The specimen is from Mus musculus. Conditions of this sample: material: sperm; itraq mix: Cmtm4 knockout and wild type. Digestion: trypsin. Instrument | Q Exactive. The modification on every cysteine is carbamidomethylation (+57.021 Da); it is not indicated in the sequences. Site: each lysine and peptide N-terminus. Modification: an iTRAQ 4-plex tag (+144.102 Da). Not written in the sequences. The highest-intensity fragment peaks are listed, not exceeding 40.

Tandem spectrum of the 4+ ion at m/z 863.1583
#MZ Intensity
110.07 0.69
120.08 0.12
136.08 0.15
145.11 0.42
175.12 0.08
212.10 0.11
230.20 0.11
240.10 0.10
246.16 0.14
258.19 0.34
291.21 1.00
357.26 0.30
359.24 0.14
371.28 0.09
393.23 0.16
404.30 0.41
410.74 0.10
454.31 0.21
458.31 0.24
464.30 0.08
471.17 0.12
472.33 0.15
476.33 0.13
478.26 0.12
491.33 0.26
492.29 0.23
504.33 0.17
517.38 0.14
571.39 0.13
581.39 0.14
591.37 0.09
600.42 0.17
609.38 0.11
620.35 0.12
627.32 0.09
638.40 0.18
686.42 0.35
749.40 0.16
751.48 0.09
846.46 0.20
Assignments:
291.21 y1
404.30 y2
491.33 y3
638.40 y4
751.48 y5
246.16 b1
359.24 b2
458.31 b3
571.39 b4
686.42 b5
846.46 b6
471.17 internal-PEDE
110.07 H immonium
120.08 F immonium
136.08 Y immonium
145.11 tag ion
Sequence: TLVLDCHYPEDEIGHEDEAESDIFSIK
P(correct): 90%
Mass error: -5.3 ppm; Backbone bonds with an ion: 11 of 26; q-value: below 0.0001; Protein match: Complement component 1 Q subcomponent-binding protein, mitochondrial (C1qbp, O35658); Taxon: Mus musculus; Neutral mass: 3448.604 Da